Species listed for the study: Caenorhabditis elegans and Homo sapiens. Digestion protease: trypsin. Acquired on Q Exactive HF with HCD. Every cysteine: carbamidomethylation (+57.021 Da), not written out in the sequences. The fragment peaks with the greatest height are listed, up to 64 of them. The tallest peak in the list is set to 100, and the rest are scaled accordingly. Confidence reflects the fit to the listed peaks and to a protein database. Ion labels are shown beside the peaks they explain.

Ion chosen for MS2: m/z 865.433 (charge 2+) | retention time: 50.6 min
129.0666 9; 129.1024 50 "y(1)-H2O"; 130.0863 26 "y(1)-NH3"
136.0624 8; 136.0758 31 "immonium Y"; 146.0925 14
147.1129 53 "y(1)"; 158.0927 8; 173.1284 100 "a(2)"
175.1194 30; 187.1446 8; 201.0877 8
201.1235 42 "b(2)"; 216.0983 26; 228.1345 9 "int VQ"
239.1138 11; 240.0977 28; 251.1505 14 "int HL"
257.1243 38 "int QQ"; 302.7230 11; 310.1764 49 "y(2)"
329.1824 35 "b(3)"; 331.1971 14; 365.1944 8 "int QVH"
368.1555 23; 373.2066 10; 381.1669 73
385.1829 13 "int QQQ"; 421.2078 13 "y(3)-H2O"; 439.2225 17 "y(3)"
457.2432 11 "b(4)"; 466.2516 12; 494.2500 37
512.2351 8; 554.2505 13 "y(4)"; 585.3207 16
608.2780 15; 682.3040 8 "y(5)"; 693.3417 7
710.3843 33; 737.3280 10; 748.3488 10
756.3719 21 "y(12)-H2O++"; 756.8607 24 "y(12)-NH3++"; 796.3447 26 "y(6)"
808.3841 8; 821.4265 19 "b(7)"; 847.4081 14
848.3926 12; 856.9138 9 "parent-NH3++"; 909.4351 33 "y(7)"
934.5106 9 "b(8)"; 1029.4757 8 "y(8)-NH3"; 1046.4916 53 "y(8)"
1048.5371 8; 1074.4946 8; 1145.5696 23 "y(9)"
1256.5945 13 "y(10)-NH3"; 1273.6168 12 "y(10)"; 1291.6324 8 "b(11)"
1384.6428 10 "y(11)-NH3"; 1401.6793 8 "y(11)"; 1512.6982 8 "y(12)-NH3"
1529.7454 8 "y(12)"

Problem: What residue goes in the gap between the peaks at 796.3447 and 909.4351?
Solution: Here the gap is 113.0904, a match for leucine or isoleucine (L/I) with its residue mass of 113.0841.

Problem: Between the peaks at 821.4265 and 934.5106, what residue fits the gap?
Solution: The gap equals 113.0841 and corresponds to leucine or isoleucine (L/I), which has a residue mass of 113.0841.

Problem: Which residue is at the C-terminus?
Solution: K = lysine.

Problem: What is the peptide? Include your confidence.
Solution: TVQQQVHLNQDEYK, very strong

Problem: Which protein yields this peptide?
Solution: Thymidylate synthase (Q9Y052, Caenorhabditis elegans), residues 20 to 33; number of other genes with the same peptide: 1.

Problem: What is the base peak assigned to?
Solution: That peak, m/z 173.1284, is a(2): the first 2 residues (TV), charge 1+, minus CO.

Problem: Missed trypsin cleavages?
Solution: No, none.

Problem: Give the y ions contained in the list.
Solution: y1, y2, y3, y4, y5, y6, y7, y8, y9, y10, y11 and y12.